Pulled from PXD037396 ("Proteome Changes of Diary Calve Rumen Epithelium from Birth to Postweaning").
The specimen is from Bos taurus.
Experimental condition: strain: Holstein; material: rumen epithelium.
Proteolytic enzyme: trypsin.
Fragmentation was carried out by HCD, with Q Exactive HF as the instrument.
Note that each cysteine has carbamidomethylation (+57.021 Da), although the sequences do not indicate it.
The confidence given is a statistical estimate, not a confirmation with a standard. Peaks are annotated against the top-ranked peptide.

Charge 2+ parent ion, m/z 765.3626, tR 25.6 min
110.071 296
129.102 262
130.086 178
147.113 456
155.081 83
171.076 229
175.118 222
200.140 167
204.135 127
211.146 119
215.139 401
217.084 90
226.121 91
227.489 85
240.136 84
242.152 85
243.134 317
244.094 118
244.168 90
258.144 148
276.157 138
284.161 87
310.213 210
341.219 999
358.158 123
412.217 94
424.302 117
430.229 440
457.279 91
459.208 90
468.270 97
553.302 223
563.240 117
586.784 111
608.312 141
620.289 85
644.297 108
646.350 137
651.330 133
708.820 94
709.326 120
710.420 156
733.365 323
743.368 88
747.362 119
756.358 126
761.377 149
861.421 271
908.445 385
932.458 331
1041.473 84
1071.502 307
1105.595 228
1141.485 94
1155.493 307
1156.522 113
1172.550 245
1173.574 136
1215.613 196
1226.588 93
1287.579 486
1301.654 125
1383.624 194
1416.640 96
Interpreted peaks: 147.113 is y(1) | 276.157 is y(2) | 646.350 is y(5) | 761.377 is y(6) | 908.445 is y(7) | 1071.502 is y(8) | 1172.550 is y(9) | 586.784 is y(9) 2+ | 1287.579 is y(10) | 644.297 is y(10) 2+ | 1416.640 is y(11) | 708.820 is y(11) 2+ | 243.134 is b(2) | 358.158 is b(3) | 459.208 is b(4) | 1155.493 is b(9) | 1383.624 is b(11) | 129.102 is y(1)-H2O | 130.086 is y(1)-NH3 | 258.144 is y(2)-H2O | 743.368 is y(6)-H2O | 215.139 is a(2) | 756.358 is prec-H2O 2+ | 709.326 is y(11) 2+ M+1
Match: LEDTYFDRDVEK
How sure: secure, 99%
Modifications: none
Elemental formula: C67H100N16O25
Monoisotopic mass: 1528.7046 Da
Error: +4.0 ppm
Intensity explained: 42%
Cleavages seen: 10 of 11
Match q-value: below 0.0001
Protein's organism: Bos taurus